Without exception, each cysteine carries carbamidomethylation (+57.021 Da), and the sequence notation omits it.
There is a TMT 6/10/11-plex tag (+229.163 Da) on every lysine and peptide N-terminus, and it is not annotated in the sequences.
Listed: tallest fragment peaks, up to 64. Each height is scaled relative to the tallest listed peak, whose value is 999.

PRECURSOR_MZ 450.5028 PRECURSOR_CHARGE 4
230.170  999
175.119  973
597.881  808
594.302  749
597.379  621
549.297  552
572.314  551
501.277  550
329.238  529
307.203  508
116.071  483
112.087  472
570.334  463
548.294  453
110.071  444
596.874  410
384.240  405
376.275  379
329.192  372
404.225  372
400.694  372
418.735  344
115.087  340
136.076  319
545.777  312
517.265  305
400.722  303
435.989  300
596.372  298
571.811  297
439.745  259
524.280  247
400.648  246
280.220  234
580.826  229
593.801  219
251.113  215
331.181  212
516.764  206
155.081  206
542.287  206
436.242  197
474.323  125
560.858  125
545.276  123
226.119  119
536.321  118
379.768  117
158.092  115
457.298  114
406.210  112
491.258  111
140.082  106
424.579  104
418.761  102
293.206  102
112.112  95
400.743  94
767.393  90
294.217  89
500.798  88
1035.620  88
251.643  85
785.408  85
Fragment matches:
175.119,y_1+
404.225,y_4+
501.277,y_5+
329.192,y_6++
516.764,y_9++
545.276,y_10++
593.801,y_11++
329.238,b_1+
457.298,b_2+
307.203,b_3++
384.240,b_5++
571.811,b_8++
158.092,y_1-NH3+
596.372,b_3-NH3+
112.087,imm. R-NH3
136.076,imm. Y
230.170,tag ion
Suggested sequence: VQRPGPYDRPGTAR, 0.99
Modified residues: only the fixed ones; Molecular formula: C75[13C]4H128N25[15N]O22; Calculated mass: 1797.9801 Da; Precursor error: +1.1 ppm; Matched intensity: 36%; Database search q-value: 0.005; Taxon: Rattus norvegicus; Cleavage: one end was not made by the enzyme; Residues the ladder does not order: P6-D8, G11-A13

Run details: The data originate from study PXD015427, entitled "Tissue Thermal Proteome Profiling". The origin of the sample is Rattus norvegicus. Digestion: trypsin. MS instrument: Q Exactive | fragmentation: HCD.